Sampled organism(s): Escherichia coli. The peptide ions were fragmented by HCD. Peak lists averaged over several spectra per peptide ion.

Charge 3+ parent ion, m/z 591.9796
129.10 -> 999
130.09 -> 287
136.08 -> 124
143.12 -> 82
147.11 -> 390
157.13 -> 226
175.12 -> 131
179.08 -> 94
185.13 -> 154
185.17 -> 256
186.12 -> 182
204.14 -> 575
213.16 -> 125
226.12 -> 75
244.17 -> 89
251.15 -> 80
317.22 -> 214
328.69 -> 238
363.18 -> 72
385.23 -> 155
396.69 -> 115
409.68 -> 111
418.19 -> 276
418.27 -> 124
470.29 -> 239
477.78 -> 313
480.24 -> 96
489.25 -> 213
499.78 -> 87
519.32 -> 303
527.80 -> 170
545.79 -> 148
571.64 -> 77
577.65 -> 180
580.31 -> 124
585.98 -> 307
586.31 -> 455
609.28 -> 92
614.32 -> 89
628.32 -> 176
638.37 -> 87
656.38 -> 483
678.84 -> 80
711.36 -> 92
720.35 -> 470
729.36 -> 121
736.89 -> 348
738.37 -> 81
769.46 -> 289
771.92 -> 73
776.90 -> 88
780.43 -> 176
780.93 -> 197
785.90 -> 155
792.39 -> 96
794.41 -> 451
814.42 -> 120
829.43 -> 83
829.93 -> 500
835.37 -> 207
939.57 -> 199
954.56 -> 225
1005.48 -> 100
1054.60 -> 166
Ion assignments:
y1-H2O: 129.10
y1-NH3: 130.09
Imm-Y: 136.08
y1: 147.11
y2-H2O: 186.12
y2: 204.14
IH internal: 251.15
y3: 317.22
y6 2+: 328.69
y7 2+: 385.23
b6-NH3 2+: 409.68
b6 2+: 418.19
y4: 418.27
y9 2+: 470.29
y5: 519.32
parent-H2O 3+: 585.98
parent-NH3 3+: 586.31
b10 2+: 628.32
y6-H2O: 638.37
y6: 656.38
b11 2+: 678.84
y7: 769.46
b13-H2O 2+: 776.90
b13 2+: 785.90
b14 2+: 814.42
b6: 835.37
y9: 939.57
b8: 1005.48
Match: YRNDK(co2)NGIIHTTIGK, near certain
Modified residues: carboxylation on K5
Chemical formula: C76H124N24O25
Matched intensity: 54%
Protein match: Large ribosomal subunit protein uL1 (rplA, P0A7L0)
Taxon: Escherichia coli
Stretches of unproven order: Y1-N6, G7-I8